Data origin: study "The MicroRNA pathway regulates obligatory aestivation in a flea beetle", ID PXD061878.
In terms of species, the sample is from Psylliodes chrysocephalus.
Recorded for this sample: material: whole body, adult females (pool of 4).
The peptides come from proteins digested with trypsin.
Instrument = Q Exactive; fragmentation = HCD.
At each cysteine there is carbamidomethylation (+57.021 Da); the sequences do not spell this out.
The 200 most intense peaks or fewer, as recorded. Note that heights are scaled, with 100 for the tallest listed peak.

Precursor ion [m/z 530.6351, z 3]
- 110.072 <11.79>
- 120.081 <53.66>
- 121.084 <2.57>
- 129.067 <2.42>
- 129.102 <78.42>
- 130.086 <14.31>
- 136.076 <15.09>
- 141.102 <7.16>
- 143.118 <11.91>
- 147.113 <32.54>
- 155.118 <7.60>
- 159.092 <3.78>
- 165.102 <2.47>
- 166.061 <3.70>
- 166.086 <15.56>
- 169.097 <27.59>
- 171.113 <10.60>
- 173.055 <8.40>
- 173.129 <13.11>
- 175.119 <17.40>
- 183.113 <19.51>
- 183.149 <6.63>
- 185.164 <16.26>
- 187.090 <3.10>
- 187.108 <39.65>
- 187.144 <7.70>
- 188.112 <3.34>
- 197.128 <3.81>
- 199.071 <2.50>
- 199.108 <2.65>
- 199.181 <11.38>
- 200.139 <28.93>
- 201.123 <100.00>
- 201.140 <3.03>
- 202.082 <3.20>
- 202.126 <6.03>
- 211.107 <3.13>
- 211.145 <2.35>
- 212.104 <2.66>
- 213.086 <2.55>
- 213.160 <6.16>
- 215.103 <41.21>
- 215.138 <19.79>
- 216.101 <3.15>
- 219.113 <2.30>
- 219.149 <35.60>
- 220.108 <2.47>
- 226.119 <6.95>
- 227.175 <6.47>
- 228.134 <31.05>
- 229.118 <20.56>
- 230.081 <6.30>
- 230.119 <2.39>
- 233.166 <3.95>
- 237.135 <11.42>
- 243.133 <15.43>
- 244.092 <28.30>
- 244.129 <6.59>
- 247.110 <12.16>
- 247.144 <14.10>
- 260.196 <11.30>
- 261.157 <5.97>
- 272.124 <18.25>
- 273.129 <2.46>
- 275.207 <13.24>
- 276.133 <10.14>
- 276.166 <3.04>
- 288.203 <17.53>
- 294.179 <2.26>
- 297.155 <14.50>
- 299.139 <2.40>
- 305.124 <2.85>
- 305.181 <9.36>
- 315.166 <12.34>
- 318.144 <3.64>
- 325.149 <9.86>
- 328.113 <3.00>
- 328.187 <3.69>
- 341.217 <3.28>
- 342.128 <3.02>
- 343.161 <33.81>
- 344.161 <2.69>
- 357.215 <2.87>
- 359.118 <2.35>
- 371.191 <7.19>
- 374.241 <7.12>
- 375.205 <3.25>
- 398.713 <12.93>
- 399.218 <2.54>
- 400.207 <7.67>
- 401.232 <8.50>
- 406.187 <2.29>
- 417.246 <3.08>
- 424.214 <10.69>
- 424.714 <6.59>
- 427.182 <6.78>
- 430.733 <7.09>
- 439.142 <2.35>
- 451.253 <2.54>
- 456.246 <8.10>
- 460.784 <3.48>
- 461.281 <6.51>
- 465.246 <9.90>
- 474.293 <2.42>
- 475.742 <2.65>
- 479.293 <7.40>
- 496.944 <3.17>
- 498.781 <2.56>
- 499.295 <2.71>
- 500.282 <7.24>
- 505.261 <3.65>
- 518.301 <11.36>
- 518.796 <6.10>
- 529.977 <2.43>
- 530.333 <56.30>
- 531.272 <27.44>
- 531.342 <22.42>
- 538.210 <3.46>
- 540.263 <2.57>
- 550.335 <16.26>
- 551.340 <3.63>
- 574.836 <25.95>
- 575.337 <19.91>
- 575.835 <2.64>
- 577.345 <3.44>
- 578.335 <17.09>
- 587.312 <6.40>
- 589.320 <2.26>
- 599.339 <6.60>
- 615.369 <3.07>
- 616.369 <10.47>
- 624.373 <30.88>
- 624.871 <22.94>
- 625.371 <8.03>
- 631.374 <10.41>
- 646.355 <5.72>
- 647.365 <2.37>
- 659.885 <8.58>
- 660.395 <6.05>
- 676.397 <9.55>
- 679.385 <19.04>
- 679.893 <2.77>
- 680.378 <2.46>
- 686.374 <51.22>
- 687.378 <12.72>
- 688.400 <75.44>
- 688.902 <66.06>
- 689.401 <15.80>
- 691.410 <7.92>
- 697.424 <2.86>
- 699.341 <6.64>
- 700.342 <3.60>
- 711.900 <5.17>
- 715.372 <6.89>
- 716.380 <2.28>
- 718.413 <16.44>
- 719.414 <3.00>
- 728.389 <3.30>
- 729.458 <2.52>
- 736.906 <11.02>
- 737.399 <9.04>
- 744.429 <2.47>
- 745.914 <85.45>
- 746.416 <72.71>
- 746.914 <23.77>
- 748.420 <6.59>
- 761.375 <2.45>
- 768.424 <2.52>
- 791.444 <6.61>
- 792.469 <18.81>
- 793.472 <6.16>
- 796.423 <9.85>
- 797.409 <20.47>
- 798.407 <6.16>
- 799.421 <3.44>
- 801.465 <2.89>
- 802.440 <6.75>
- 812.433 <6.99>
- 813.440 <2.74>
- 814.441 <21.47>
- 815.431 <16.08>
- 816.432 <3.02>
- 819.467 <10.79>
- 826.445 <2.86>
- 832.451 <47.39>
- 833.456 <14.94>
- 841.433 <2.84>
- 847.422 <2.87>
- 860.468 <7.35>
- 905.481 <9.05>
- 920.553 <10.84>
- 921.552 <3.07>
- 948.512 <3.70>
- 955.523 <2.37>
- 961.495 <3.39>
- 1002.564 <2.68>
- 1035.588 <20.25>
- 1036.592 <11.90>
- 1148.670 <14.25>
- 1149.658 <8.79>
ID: VDGAVLDKLEAGFKK
Probability correct: 99%
Modifications: none
Elemental formula: C72H120N18O22
Calculated monoisotopic mass: 1588.8825 Da
Precursor mass error: +0.6 ppm
Bonds covered: 13 of 14
Residues the ladder does not order: G12-F13
Explained peaks: 745.91 (y(14)++), 129.10 (y(1)-H2O), 688.40 (y(13)++), 746.42 (y(14)++ isotope), 688.90 (y(13)++ isotope), 120.08 (imm. F), 215.10 (b(2)), 187.11 (a(2)), 343.16 (b(4)), 147.11 (y(1)), 228.13 (internal GAV), 624.37 (y(11)++), 244.09 (internal DGA), 574.84 (y(10)++), 746.91 (y(14)++ 2nd isotope), 624.87 (y(11)++ isotope), 1035.59 (y(9)), 575.34 (y(10)++ isotope), 679.39 (y(6)), 792.47 (y(7)), 272.12 (b(3)), 550.34 (y(5)), 689.40 (y(13)++ 2nd isotope), 130.09 (y(1)-NH3), 1148.67 (y(10)), 275.21 (y(2)), 315.17 (a(4)), 1036.59 (y(9) isotope), 518.30 (y(9)++), 736.91 (y(14)-H2O++), 920.55 (y(8)), 424.21 (b(5)-H2O), 276.13 (internal AGF), 325.15 (b(4)-H2O), 659.89 (y(12)++), 625.37 (y(11)++ 2nd isotope), 479.29 (y(4)), 371.19 (internal LEAG), 244.13 (a(3)), 793.47 (y(7) isotope), 328.19 (internal VLD), 551.34 (y(5) isotope), 460.78 (y(8)++), 188.11 (a(2) isotope), 341.22 (internal GAVL), 615.37 (y(11)-H2O++), 921.55 (y(8) isotope), 357.22 (internal LDK), 575.84 (y(10)++ 2nd isotope), 121.08 (imm. F isotope), 273.13 (b(3) isotope)
Likely interfering peptide: VFQPDDVLK/2 at m/z 530.79, with 247.14 (b(2)), 260.20 (y(2)), 375.21 (b(3)), 474.29 (y(4)), 589.32 (y(5)), 686.37 (y(6)), 961.50 (y(8))